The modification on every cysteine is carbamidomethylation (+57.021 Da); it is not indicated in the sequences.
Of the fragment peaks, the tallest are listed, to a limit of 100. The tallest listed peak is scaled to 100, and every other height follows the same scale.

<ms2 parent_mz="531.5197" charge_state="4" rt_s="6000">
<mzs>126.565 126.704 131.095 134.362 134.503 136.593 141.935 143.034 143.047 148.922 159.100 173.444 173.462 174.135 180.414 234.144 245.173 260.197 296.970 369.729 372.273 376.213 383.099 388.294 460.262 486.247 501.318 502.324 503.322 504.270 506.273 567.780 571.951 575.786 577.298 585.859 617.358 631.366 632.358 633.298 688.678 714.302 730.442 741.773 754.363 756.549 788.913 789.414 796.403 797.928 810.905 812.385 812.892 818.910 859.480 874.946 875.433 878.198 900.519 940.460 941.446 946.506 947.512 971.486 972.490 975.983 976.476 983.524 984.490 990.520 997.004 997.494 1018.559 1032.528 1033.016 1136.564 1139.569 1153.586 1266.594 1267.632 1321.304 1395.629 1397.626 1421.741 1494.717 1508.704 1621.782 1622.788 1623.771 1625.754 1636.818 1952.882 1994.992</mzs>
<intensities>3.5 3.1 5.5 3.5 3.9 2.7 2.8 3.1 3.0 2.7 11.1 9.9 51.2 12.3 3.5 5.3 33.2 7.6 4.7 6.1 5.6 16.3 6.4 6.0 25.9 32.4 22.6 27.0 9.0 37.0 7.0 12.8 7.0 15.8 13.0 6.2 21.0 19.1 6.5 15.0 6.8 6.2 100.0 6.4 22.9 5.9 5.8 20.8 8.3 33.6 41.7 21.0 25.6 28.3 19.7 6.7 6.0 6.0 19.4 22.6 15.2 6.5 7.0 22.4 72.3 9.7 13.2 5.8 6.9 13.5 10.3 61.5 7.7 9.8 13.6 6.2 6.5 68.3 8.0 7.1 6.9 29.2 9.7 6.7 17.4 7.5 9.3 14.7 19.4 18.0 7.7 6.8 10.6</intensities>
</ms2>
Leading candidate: RAMQIIEMYEPDEELKK
Match probability: 99%
Runners-up: nothing close
Error: +2.7 ppm
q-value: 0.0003
Protein: 1-phosphatidylinositol 4,5-bisphosphate phosphodiesterase (Plcb4, Q91UZ1)
Location: 267-283
Peaks accounted for: [(131.10, "z1"), (174.14, "c1"), (245.17, "c2"), (260.20, "z2+H"), (372.27, "z3"), (376.21, "c3"), (388.29, "y3"), (486.25, "z8(2+)"), (501.32, "z4"), (502.32, "z4+H"), (504.27, "c4"), (567.78, "z9(2+)"), (577.30, "c9(2+)"), (617.36, "c5"), (631.37, "z5+H"), (633.30, "z10(2+)"), (730.44, "c6"), (754.36, "z12(2+)"), (810.91, "z13(2+)"), (812.39, "c13(2+)"), (812.89, "c13(2+) iso1"), (859.48, "c7"), (874.95, "z14(2+)"), (940.46, "z15(2+)"), (971.49, "z8"), (972.49, "z8+H"), (975.98, "z16(2+)"), (976.48, "z16(2+) iso1"), (990.52, "c8"), (997.49, "c16(2+)"), (1153.59, "c9"), (1266.59, "z10+H"), (1494.72, "c12"), (1623.77, "c13"), (1636.82, "y13")]

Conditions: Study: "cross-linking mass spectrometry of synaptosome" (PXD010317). The origin of the sample is Mus musculus. Proteolysis was carried out with trypsin. For these measurements the instrument was LTQ Orbitrap Elite and fragmentation was done by ETD.